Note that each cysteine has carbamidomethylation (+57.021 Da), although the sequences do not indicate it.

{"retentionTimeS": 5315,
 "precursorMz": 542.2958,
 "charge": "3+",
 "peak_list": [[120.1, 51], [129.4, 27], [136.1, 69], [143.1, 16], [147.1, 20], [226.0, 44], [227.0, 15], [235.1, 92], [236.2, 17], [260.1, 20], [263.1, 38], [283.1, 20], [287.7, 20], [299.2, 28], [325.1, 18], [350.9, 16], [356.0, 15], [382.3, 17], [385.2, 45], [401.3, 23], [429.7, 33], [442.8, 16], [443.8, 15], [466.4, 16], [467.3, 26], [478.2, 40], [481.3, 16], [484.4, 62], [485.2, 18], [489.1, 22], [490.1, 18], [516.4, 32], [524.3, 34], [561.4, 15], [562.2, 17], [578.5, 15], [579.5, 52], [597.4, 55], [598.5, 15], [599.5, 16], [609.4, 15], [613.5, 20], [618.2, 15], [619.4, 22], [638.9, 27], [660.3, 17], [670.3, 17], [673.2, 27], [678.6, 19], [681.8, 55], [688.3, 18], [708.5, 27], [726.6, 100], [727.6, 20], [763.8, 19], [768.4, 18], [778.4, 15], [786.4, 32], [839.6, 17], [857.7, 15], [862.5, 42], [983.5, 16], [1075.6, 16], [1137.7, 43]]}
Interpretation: YVPQGPGSIFTFALK
Estimated probability: 99%
Formula: C79H117N17O20
Intensity explained: 42%
Order not shown by the fragments: Y1-V2, P3-Q4, G5-P6, G7-S8, F12-A13
Annotation:
120.1 F immonium
136.1 Y immonium
147.1 y1
235.1 a2
260.1 y2
263.1 b2
478.2 y4
561.4 y5-H2O
579.5 y5
638.9 b12-H2O++
681.8 y13++
708.5 y6-H2O
726.6 y6
727.6 y6 M+1
768.4 b8-H2O
786.4 b8
839.6 y7
983.5 y9
1137.7 y11

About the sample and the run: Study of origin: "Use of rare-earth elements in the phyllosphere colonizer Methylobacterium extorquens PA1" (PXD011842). The sample analysed here came from Methylorubrum extorquens PA1. Peptides were generated by digestion with trypsin. How were the spectra acquired? On Orbitrap Fusion, using HCD. MS2 resolution: low (0.5 m/z tolerance).